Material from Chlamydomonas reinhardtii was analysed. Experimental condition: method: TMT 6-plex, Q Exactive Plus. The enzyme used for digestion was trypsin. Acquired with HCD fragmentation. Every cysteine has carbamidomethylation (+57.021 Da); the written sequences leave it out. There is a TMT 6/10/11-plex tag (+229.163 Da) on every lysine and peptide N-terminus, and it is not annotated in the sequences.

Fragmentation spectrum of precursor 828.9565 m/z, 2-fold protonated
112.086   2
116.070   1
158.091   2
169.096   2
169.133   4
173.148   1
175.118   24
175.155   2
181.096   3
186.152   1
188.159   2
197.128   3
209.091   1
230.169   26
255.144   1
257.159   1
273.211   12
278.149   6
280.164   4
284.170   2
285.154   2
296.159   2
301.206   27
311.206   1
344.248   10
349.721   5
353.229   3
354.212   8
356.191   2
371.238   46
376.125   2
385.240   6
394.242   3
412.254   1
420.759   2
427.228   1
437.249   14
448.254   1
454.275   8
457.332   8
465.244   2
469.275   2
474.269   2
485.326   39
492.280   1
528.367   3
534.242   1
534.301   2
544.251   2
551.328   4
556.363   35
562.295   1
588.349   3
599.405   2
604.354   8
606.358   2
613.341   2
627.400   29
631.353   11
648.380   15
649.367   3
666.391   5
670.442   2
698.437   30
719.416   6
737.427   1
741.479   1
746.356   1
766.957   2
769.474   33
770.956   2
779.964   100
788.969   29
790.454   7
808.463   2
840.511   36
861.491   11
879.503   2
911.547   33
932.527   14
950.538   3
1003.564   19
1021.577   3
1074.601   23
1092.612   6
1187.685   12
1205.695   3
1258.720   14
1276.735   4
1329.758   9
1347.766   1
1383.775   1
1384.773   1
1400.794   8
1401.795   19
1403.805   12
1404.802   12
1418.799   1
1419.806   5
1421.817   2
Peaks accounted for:
- y1 +R, 175.118
- y3 +PV, 371.238
- y6 +PPT[+79.9663], 746.356
- b1 +A, 301.206
- b3 +AL, 485.326
- b4 +A, 556.363
- b5 +A, 627.400
- b6 +A, 698.437
- b7 +A, 769.474
- b8 +A, 840.511
- b9 +A, 911.547
- y1-NH3, 158.091
- y2-NH3, 257.159
- y3-H2O, 353.229
- y3-NH3, 354.212
- y4-H3PO4, 454.275
- y4-H2O, 534.242
- y5-H3PO4, 551.328
- y6-H3PO4, 648.380
- y7-H3PO4, 719.416
- y8-H3PO4, 790.454
- y9-H3PO4, 861.491
- y10-H3PO4, 932.527
- y11-H3PO4, 1003.564
- y12-H3PO4, 1074.601
- y13-H3PO4, 1187.685
- y14-H3PO4, 1258.720
- a1, 273.211
- a2, 344.248
- a3, 457.332
- a4, 528.367
- a5, 599.405
- a6, 670.442
- a7, 741.479
- prec-H3PO4++, 779.964
- internal AP, 169.096
- internal PV-CO, 169.133
- internal PV, 197.128
- internal AAAA, 285.154
- internal PPT[+79.9663], 376.125
- Imm-R-NH3, 112.086
- cleaved tag, 230.169
Best hit: AALAAAAAAPPT[+79.9663]PVR (prob. 99%)
Mods: phosphorylation on T12
Elemental formula: C68[13C]4H123N19[15N]O22P
Monoisotopic mass: 1655.8963 Da
Cleavages seen: 10 of 14
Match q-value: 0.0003
From protein: Uncharacterized protein (CHLRE_13g562250v5, A0A2K3CZ11)
Species: Chlamydomonas reinhardtii
Precursor neutral mass: 1655.898 Da
Order not shown by the fragments: A2-L3, P10-T12, P13-V14